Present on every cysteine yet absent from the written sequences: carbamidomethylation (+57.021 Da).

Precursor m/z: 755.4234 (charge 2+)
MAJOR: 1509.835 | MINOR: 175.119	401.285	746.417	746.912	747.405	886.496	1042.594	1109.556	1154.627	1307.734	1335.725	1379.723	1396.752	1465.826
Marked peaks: 175.119 y1; 401.285 y3; 886.496 y8; 1042.594 y9; 1396.752 y12; 1109.556 b10; 1335.725 b12; 1379.723 y12-NH3; 1307.734 a12; 746.417 p-H2O 2+; 746.912 p-NH3 2+; 1509.835 p
Candidate peptides:
- IPQERPTSAELLR (very likely, 90%)
Modifications: none
Chemical formula: C65H112N20O21
Calculated monoisotopic mass: 1508.8311 Da
Precursor error: +0.8 ppm
Bond coverage: 5 of 12
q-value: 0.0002
Neutral mass: 1508.832 Da

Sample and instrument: Experimental condition: material: cells. Enzymatic digestion was performed using trypsin. The mass spectrometer was Orbitrap Fusion Lumos.